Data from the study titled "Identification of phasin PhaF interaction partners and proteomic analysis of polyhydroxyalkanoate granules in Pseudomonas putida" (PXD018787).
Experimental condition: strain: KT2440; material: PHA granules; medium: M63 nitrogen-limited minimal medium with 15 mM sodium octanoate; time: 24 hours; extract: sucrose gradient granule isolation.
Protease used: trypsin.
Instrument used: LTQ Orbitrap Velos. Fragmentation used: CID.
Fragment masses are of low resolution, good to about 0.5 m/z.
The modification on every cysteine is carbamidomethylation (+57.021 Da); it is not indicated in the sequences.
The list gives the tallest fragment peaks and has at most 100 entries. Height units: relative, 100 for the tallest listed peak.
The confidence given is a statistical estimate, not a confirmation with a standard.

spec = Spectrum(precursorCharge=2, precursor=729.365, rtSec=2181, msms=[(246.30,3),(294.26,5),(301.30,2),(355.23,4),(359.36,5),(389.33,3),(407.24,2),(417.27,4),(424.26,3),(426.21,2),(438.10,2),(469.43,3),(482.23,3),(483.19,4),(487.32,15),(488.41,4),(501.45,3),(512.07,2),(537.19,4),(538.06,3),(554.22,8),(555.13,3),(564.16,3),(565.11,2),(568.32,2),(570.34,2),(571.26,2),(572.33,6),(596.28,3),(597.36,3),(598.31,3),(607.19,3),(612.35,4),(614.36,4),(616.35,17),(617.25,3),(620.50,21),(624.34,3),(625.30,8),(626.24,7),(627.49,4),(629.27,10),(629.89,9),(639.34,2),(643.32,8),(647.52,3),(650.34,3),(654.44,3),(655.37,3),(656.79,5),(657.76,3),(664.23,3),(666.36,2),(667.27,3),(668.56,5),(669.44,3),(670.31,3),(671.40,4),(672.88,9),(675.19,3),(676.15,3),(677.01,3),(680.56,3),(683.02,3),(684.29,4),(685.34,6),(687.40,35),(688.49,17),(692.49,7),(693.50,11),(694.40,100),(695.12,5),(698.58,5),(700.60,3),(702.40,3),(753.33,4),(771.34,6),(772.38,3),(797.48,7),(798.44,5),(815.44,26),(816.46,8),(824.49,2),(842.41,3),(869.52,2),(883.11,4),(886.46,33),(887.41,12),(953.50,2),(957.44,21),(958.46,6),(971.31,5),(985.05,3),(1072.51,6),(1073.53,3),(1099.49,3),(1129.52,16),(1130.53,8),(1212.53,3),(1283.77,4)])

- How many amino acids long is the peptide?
  Number of residues: 14.

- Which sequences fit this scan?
  LSQGDAAQAEQLAR
Probability correct: 99%

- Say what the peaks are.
  687.40 -> y6; 886.46 -> y8; 815.44 -> y7; 957.44 -> y9; 620.50 -> y12-H2O(2+); 688.49 -> y6+i; 616.35 -> y5; 1129.52 -> y11; 487.32 -> y4; 887.41 -> y8+i; 629.27 -> y12(2+); 672.88 -> y13(2+); 1130.53 -> y11+i; 554.22 -> b6-H2O; 625.30 -> b7-H2O; 816.46 -> y7+i; 643.32 -> b7; 797.48 -> y7-H2O; 958.46 -> y9+i; 572.33 -> b6; 1072.51 -> y10; 771.34 -> b8; 359.36 -> y3; 483.19 -> b5-H2O; 1283.77 -> b13; 753.33 -> b8-H2O; 488.41 -> y4+i; 670.31 -> y6-NH3; 617.25 -> y5+i; 1099.49 -> b11; 555.13 -> b6-H2O+i; 1212.53 -> b12; 772.38 -> b8+i; 246.30 -> y2; 1073.53 -> y10+i; 842.41 -> b9; 824.49 -> b9-H2O; 953.50 -> b10-H2O

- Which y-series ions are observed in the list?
  y2, y3, y4, y5, y6, y7, y8, y9, y10, y11, y12 and y13.

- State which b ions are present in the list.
  b6, b7, b8, b9, b11, b12 and b13.

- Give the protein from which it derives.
  Uncharacterized protein (PP_4682, Q88DY6), residues 209 to 222.